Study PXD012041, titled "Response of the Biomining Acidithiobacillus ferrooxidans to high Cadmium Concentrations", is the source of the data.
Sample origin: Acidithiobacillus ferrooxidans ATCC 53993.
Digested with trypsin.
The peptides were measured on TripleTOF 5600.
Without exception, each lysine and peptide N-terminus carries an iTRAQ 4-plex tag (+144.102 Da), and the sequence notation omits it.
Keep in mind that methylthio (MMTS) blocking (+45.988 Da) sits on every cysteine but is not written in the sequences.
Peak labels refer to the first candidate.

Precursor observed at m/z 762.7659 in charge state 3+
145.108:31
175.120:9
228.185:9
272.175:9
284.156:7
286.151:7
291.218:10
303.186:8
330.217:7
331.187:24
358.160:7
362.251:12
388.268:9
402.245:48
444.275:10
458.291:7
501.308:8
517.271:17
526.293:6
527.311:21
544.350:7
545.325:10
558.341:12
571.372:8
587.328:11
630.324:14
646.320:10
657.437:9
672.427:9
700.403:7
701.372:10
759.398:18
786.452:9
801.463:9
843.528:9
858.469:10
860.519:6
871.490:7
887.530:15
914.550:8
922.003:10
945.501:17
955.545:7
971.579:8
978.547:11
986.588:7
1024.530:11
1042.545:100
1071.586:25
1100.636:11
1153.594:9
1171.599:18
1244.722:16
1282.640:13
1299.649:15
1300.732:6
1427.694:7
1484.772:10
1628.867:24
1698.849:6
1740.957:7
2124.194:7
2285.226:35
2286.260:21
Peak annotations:
mz,ion
291.22,y1 +K
362.25,y2 +A
887.53,y7
444.28,y7^2
986.59,y8 +V
971.58,y16^2
630.32,b5
701.37,b6 +A
1300.73,b10
700.40,b11^2 +V
145.11,cleaved tag
Possible identities:
#1 AEGIDAVEVKVPLSIDAK: 90%
Mods: only the fixed ones
Calculated mass: 2285.3208 Da
Measured neutral mass: 2285.276 Da